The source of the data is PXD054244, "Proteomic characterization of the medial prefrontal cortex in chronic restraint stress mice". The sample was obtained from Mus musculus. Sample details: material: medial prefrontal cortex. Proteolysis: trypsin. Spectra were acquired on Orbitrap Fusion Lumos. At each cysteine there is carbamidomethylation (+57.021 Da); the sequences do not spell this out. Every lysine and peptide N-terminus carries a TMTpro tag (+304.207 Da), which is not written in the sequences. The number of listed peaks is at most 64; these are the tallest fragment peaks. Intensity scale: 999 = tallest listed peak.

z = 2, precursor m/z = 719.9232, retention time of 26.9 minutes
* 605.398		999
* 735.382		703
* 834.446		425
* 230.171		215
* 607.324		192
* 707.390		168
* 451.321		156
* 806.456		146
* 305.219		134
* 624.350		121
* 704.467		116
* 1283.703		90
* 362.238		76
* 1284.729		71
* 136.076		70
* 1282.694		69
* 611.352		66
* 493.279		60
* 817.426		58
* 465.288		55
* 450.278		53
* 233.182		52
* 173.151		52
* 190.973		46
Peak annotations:
m/z 605.40: y3
m/z 735.38: b4
m/z 834.45: b5
m/z 607.32: b3
m/z 707.39: a4
m/z 451.32: y1
m/z 806.46: a5
m/z 305.22: whole tag
m/z 704.47: y4
m/z 362.24: b1
m/z 493.28: b2
m/z 817.43: b5-17
m/z 465.29: a2
Peptide call: GMNQVPGK - confident, 99%
Modified residues: only the fixed ones; Formula: C50[13C]14H109N13[15N]4O17S; Calculated monoisotopic mass: 1437.8259 Da; Precursor mass error: +4.1 ppm; Cleavages seen: 6 of 7; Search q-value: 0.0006; Residues the ladder does not order: P6-G7